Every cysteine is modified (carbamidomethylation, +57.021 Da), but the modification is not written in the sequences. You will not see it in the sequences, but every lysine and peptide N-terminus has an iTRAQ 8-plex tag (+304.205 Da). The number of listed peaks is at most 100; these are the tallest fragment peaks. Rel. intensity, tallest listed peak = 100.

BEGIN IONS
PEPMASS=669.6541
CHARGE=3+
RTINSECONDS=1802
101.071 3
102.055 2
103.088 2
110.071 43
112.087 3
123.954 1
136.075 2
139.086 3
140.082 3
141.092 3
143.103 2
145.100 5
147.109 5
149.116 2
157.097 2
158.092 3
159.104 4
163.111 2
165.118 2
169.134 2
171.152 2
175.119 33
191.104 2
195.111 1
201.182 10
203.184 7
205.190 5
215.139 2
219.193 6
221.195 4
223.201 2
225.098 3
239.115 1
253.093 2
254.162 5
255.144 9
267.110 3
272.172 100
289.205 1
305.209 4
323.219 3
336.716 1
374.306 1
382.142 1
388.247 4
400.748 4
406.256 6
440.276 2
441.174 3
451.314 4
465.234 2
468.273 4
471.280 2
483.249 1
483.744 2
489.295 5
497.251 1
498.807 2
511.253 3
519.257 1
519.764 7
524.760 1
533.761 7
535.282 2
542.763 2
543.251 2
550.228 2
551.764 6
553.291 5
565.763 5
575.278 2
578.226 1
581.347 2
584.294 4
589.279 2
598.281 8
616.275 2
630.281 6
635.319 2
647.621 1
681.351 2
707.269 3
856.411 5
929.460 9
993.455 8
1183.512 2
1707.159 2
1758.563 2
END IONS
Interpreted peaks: 272.172 = y2, 110.071 = immonium H, 175.119 = y1, 255.144 = y2-NH3, 929.460 = b7-CH4SO, 993.455 = b7, 630.281 = b9^2, 406.256 = b1, 254.162 = y2-H2O, 565.763 = b8^2, 553.291 = b2, 489.295 = b2-CH4SO, 305.209 = cleaved tag, 441.174 = internal PGGND, 158.092 = y1-NH3, 225.098 = internal DH-CO, 112.087 = immonium R-NH3, 267.110 = internal HE, 102.055 = immonium E, 535.282 = b2-H2O, 253.093 = internal DH, 635.319 = y5, 578.226 = internal PGGNDH, 239.115 = internal HE-CO
Ranking:
1. TM[Oxidation]PGGNDHEIFTDPR | 99%
Mods: oxidation on M2
Chemical formula: C78[13C]7H131N24[15N]O29S
Calculated mass: 2005.9470 Da
Mass error: -3.3 ppm
Share of listed intensity explained: 59%
Backbone bonds with an ion: 8 of 14
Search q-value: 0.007
Source protein: Phosphomannomutase (PMM2, A0A452FM48)
Taxon: Capra hircus
Measured neutral mass: 2005.940 Da
Residues whose order the peaks leave open: P3-D7, F11-D13

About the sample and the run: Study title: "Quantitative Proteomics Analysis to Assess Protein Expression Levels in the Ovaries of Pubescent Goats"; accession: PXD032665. Derived from Capra hircus. Sample details: strain: Anhui white goat; material: ovary; itraq mix: prepubertal and pubertal ovaries. Protein cleavage by trypsin. MS instrument: Q Exactive HF.